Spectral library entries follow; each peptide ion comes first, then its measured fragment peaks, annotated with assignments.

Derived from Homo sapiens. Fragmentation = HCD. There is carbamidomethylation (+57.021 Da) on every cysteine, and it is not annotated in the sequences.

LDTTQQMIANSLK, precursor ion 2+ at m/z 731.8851
110.072   19
120.081   51
129.103   60 y1-H2O
130.087   12 y1-NH3
136.076   87
147.114   18 y1
169.098   9
173.130   46
175.120   23
183.113   10
185.093   11 internal TT-H2O
185.166   16
187.072   9
187.144   10
199.181   17
201.124   63 a2
203.104   15 internal TT
215.140   20
221.129   17
227.177   9
229.120   59 b2
230.116   9 internal TQ
234.147   13
243.112   13
243.135   20
255.021   10
260.198   10 y2
263.103   9
272.175   15
273.120   12 internal ANS
281.981   23
295.013   46
300.169   9
305.992   93
312.159   10 b3-H2O
330.169   11 b3
346.135   11
347.230   20 y3
400.226   12
413.204   20 b4-H2O
454.978   12
461.272   40 y4
505.252   12
507.777   19 y9-H2O²⁺
527.245   11
532.311   100 y5
541.272   19
599.291   10
615.829   10
645.397   63 y6
701.955   12
702.932   14
769.387   38
776.438   82 y7
777.424   15
840.412   15
887.475   39 y8-NH3
904.494   82 y8
947.490   46
1015.527   38 y9-NH3
1032.556   40 y9
1045.994   13
1052.487   21
1211.266   12
Confidence in the match: 99%